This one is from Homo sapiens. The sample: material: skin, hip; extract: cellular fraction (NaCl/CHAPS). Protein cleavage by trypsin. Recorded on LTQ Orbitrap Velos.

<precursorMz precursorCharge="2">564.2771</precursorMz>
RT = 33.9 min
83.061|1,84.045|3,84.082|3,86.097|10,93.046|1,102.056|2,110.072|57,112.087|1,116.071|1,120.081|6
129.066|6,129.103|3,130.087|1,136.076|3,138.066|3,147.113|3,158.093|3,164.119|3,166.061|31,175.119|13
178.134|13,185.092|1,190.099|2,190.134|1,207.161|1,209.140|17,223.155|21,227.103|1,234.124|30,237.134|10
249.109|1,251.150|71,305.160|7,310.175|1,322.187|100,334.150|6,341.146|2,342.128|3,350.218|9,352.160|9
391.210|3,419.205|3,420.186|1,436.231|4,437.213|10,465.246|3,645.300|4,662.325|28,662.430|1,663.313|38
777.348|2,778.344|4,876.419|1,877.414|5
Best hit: LHVDPEN(+0.98)FR, probability 99%
Precursor error: -1.0 ppm | Explained intensity: 71% | Measured neutral mass: 1126.540 Da | Residues the ladder does not order: L1-H2, P5-E6
Ions assigned:
  175.119 y1
  322.187 y2
  437.213 y3
  663.313 y5
  251.150 b2
  350.218 b3
  465.246 b4
  158.093 y1-NH3
  305.160 y2-NH3
  419.205 y3-H2O
  420.186 y3-NH3
  645.300 y5-H2O
  223.155 a2
  209.140 int(HV-CO)
  227.103 int(PE)
  237.134 int(HV)
  342.128 int(DPE)
  352.160 int(HVD)
  84.045 imm(E-H2O)
  86.097 imm(L/I)
  102.056 imm(E)
  110.072 imm(H)
  112.087 imm(R-NH3)
  120.081 imm(F)